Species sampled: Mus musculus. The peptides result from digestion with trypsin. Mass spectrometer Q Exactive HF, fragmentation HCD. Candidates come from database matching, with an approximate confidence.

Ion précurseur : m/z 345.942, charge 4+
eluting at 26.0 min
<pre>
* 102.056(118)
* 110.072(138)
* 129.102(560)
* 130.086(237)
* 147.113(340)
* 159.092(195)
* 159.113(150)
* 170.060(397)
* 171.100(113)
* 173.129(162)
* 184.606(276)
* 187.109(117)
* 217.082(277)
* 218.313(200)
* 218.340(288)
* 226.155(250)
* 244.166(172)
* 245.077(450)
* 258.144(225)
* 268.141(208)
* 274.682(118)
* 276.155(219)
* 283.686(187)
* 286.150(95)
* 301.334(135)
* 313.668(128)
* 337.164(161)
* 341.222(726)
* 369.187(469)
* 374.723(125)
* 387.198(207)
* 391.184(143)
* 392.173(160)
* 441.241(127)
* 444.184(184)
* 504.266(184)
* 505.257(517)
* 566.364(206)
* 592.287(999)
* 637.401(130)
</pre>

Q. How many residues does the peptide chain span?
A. A total of 12 residues.

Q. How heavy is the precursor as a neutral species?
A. 1379.739 Da, where the mass equals 4 times (m/z − 1.00728).

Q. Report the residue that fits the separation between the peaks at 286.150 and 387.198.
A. Peak-to-peak difference 101.048; matches threonine (T), residue mass 101.048.

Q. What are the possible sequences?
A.
1. ERTLDEAPKPPK, probability 0.99

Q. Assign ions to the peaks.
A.
mz,ion
102.06,a1
129.10,y1-H2O
130.09,y1-NH3
147.11,y1
226.16,y2-H2O
244.17,y2
268.14,b2-H2O
283.69,y5^2+
286.15,b2
341.22,y3
369.19,b3-H2O
374.72,y7-H2O^2+
387.20,b3
441.24,y8^2+
566.36,y5
637.40,y6

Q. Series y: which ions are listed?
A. y1, y2, y3, y5, y6 and y8.

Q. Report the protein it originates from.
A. Misshapen-like kinase 1 (Mink1, Q9JM52), residues 783 to 794.

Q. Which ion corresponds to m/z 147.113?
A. The identity of the m/z 147.113 peak is y1: the last residue (K), charge 1+.

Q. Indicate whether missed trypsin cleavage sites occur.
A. n = 1; after R2.